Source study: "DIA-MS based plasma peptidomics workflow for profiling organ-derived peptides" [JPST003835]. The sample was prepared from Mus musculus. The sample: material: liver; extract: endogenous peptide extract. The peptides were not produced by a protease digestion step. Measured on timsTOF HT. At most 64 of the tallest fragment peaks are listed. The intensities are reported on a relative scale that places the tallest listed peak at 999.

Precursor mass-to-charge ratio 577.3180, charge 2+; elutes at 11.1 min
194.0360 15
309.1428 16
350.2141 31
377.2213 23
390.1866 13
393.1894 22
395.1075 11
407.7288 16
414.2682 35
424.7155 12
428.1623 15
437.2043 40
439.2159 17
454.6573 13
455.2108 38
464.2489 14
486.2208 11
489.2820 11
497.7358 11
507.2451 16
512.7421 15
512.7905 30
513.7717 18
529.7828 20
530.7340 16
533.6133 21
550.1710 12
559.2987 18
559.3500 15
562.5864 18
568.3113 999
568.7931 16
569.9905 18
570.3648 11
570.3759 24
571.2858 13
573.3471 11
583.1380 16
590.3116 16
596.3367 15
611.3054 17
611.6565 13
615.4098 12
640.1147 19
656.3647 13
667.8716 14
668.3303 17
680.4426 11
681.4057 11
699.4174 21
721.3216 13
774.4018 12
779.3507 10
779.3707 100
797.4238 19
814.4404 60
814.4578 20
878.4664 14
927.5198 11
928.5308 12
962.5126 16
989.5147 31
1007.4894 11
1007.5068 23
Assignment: EPIDERGPIK, 99%
Molecular formula: C50H84N14O17; Calculated mass: 1152.6139 Da; Explained intensity: 70%; Backbone bonds with an ion: 7 of 9; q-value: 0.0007; Protein match: ATP synthase F(1) complex catalytic subunit beta, mitochondrial (Atp5f1b, P56480); Residues: 150-159; Taxon: Mus musculus; Neutral mass: 1152.621 Da; Order taken from the database: G7-I9
Matched peaks:
- 350.2141: y6 2+
- 390.1866: b7-H2O 2+
- 407.7288: y7 2+
- 414.2682: y4
- 437.2043: b4-H2O
- 455.2108: b4
- 512.7905: y9 2+
- 568.3113: p-H2O 2+
- 568.7931: p-NH3 2+
- 570.3759: y5
- 668.3303: internal PIDERG
- 681.4057: y6-H2O
- 699.4174: y6
- 779.3707: b7-H2O
- 797.4238: y7-NH3
- 814.4404: y7
- 927.5198: y8
- 928.5308: y8 isotope
- 989.5147: b9-H2O
- 1007.5068: b9